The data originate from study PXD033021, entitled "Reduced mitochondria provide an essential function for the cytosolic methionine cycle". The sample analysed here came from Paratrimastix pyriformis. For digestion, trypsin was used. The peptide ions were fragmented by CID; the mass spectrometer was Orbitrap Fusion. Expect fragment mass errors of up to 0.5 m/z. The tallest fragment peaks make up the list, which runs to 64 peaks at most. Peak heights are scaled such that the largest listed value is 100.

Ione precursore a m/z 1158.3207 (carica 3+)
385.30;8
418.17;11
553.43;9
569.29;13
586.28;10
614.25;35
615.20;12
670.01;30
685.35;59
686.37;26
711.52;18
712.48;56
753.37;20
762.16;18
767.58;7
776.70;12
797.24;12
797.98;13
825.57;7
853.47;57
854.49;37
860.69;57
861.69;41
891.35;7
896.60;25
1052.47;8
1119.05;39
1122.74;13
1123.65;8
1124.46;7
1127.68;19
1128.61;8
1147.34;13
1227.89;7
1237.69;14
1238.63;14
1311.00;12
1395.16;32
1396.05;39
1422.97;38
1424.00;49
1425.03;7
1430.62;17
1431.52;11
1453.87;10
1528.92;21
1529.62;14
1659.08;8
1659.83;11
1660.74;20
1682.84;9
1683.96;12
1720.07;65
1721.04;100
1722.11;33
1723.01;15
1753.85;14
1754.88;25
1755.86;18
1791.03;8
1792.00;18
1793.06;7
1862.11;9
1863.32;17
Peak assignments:
569.29	y5
1127.68	y9
1422.97	y12
776.70	y13++
1720.07	y15
860.69	y15++
1791.03	y16
1862.11	y17
1119.05	y21++
1311.00	y25++
1395.16	y27++
1430.62	y28++
418.17	b2
614.25	b4
685.35	b5
853.47	b7
1122.74	b10
1237.69	b11
670.01	b12++
1682.84	b16
1753.85	b17
767.58	y13-H2O++
825.57	a7
615.20	b4 iso1
686.37	b5 iso1
854.49	b7 iso1
1123.65	b10 iso1
1128.61	y9 iso1
Peptide candidates:
1) (+229.16)-STPVAPAPTADTTTAAAPAEPVVGGSK(+229.16)PLALR (confidence 0.90)
Modified residues: a TMT 6/10/11-plex tag on the N-terminus and a TMT 6/10/11-plex tag on K27
Precursor mass error: +1.7 ppm
Explained intensity: 48%
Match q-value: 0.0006
Source protein: Nucleolar protein 11 C-terminal domain-containing protein (PAPYR_7972, A0ABQ8UBL1)
Species: Paratrimastix pyriformis